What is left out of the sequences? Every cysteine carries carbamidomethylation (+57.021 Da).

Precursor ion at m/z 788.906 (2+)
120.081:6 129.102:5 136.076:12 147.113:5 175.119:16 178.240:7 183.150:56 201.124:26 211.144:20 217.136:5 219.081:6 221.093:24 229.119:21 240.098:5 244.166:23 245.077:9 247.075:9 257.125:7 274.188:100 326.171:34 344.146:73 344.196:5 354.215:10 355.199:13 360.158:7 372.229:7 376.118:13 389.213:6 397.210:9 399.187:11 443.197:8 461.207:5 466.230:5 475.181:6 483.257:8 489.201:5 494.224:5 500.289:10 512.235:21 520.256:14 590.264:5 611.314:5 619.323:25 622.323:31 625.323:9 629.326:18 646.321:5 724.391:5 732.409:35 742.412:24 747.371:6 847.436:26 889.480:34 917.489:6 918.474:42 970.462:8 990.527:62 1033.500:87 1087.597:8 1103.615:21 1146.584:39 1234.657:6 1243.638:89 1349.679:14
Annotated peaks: 136.076: immonium Y; 175.119: y1; 183.150: IP-28 internal; 211.144: IP internal; 219.081: MD-28 internal; 221.093: b2; 247.075: MD internal; 274.188: y2; 326.171: PLD internal; 389.213: y3; 397.210: PLDA internal; 512.235: PLDAD internal; 520.256: y4; 619.323: y5; 622.323: y11^2; 625.323: PLDADL internal; 732.409: y6; 847.436: y7; 918.474: y8; 1033.500: y9; 1146.584: y10; 1243.638: y11
Best match: YGIPLDADLVMDVR, secure
Mods: none | Elemental formula: C70H113N17O22S | Calculated monoisotopic mass: 1575.7967 Da | Backbone bonds with an ion: 12 of 13
Probably co-isolated: VEDMLTFLEQQPK (2+), giving 147.113: y1; 229.119: b2; 244.166: y2; 344.146: b3; 629.326: y5; 742.412: y6; 889.480: y7; 990.527: y8; 1103.615: y9; 1234.657: y10; 1349.679: y11

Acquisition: The biological material was derived from Moorella thermoacetica ATCC 39073. Experimental condition: strain: ATCC 39073. The peptides result from digestion with trypsin. Instrument: Orbitrap Fusion Lumos; fragmentation: HCD.